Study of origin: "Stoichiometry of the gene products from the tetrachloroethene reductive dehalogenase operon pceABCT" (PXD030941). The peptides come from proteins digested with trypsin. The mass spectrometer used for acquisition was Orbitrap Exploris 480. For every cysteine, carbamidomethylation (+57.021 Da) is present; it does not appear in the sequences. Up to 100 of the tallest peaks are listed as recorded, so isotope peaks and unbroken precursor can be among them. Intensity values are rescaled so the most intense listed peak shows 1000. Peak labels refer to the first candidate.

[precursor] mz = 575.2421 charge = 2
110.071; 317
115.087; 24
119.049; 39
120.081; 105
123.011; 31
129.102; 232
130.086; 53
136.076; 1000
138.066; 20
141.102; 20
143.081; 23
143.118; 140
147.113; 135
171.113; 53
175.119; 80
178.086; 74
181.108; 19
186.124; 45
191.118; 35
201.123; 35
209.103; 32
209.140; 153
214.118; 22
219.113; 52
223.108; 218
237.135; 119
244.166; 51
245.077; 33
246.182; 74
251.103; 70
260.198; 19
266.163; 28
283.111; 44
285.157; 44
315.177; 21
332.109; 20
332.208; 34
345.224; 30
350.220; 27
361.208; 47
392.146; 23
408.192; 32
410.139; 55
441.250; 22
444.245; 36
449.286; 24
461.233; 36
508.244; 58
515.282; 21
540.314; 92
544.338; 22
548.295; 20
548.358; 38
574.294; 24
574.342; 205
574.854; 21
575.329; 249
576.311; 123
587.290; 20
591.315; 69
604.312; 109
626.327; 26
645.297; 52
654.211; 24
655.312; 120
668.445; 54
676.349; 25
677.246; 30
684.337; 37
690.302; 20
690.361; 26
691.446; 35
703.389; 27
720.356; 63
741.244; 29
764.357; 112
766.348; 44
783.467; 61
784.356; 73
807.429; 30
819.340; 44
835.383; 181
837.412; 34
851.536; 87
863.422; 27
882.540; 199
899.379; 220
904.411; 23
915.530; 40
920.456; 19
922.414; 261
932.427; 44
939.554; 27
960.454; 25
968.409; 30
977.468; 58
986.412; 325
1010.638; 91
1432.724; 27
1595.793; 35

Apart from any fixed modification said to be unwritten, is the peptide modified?
Yes. Modification(s): oxidation on M6.

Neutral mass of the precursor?
With 1.00728 as the proton mass, (m/z − 1.00728) × 2 = 1148.470 Da.

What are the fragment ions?
- y1, 147.113
- y2, 246.182
- y3, 361.208
- y4, 508.244
- y5, 655.312
- y6, 784.356
- y7, 899.379
- y8, 986.412
- b2, 251.103
- y1-H2O, 129.102
- y1-NH3, 130.086
- y4-CH4SO, 444.245
- y5-CH4SO, 591.315
- y6-CH4SO, 720.356
- y6-H2O, 766.348
- y7-CH4SO, 835.383
- y8-CH4SO, 922.414
- y8-H2O, 968.409
- a2, 223.108
- int(SDE), 332.109
- int(DEF), 392.146
- int(FM(ox)D), 410.139
- F immonium, 120.081
- Y immonium, 136.076

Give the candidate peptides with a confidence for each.
YSDEFM(ox)DVK, 99%